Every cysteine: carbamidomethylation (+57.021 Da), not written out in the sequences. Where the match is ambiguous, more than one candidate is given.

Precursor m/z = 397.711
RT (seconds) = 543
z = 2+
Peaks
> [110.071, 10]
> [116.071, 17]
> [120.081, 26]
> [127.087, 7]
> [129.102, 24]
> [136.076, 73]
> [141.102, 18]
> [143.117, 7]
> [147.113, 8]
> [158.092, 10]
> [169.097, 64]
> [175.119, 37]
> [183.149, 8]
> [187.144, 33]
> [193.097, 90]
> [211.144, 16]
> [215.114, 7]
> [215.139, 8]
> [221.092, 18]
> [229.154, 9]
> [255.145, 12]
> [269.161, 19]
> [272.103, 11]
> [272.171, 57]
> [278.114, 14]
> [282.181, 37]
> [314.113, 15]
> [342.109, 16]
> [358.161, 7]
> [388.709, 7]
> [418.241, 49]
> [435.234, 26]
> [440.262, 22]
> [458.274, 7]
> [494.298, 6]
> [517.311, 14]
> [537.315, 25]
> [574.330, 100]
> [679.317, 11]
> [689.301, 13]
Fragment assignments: [(175.119, "y1 +R"), (418.241, "y4 +SVG"), (517.311, "y5 +V"), (574.330, "y6 +G"), (221.092, "b2 +GY"), (278.114, "b3 +G"), (158.092, "y1-NH3"), (215.114, "y2-NH3"), (193.097, "a2"), (388.709, "precursor-H2O++"), (136.076, "Imm-Y")]
Interpretation: GYGVSVGR (prob. 95%)
Modifications: none
Chemical formula: C34H55N11O11
Share of listed intensity explained: 44%
Bond coverage: 4 of 7
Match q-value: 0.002
Species: Saccharomyces cerevisiae

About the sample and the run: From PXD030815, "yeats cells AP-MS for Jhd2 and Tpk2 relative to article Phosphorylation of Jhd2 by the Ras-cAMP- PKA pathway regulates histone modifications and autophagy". The sample is from Saccharomyces cerevisiae. The sample: material: affinity-purified protein complexes from cell lysate; medium: YPD rich medium; time: grown to OD600 1.0; extract: anti-FLAG or IgG bead affinity purification, on-bead trypsin digest. Enzyme used for proteolysis: trypsin. Instrument used: Q Exactive HF. Fragmentation used: HCD.